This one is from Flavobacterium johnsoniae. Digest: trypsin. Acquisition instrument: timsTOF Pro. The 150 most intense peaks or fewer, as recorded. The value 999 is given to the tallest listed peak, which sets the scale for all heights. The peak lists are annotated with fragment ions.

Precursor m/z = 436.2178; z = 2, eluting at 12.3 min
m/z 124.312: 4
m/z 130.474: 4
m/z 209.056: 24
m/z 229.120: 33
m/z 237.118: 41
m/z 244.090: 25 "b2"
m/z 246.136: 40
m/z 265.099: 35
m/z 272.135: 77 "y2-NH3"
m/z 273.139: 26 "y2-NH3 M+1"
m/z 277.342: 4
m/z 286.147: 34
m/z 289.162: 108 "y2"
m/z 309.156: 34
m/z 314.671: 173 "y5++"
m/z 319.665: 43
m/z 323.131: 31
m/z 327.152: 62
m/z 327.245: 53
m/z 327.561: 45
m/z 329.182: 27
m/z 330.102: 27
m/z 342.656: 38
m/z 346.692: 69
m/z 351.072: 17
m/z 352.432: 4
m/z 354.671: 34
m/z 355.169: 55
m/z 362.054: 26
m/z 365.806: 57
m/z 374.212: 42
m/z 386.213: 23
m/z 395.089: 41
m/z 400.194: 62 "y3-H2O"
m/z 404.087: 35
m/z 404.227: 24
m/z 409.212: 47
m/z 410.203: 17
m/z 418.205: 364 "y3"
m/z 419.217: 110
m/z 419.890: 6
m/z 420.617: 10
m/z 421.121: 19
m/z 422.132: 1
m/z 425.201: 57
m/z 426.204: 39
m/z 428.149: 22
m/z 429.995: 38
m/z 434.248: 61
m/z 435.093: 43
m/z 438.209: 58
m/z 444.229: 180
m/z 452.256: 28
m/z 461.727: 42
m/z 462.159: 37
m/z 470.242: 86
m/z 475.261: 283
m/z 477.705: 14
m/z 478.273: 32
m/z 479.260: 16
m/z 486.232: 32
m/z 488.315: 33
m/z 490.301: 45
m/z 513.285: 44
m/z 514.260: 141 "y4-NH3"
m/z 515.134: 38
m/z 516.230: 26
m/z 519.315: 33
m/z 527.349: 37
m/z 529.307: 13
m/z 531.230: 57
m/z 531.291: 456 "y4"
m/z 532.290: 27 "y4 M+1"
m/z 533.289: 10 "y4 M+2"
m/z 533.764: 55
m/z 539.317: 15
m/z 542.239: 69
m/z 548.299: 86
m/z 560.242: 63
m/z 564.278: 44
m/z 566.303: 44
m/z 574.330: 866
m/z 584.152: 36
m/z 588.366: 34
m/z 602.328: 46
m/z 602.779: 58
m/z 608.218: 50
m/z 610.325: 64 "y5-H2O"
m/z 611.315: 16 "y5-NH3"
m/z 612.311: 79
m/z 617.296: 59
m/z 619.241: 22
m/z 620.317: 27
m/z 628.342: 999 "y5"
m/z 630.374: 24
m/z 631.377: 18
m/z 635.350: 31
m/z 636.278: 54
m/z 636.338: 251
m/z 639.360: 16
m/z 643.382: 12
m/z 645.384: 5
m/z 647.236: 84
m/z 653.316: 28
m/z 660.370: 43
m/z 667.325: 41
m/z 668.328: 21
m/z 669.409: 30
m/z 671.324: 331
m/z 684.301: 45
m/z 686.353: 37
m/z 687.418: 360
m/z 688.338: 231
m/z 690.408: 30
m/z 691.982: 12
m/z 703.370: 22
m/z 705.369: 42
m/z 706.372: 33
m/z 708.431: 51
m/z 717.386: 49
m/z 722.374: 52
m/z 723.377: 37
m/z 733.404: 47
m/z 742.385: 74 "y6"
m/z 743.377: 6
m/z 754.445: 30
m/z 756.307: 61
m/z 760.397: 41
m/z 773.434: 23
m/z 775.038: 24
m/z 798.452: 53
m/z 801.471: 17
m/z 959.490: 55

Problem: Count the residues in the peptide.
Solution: Residue count: 7.

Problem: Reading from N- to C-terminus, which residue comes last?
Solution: R, that is, arginine.

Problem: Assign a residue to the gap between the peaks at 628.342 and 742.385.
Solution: A difference of 114.043 is observed; it matches asparagine (N), residue mass 114.043.

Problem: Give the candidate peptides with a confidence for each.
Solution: ENPIENR
Match probability: 98%
Also possible: none found

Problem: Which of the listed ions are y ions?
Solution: y2, y3, y4, y5 and y6.

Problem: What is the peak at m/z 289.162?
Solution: The ion observed at m/z 289.162 is y2. It represents the last 2 residues (NR), charge 1+.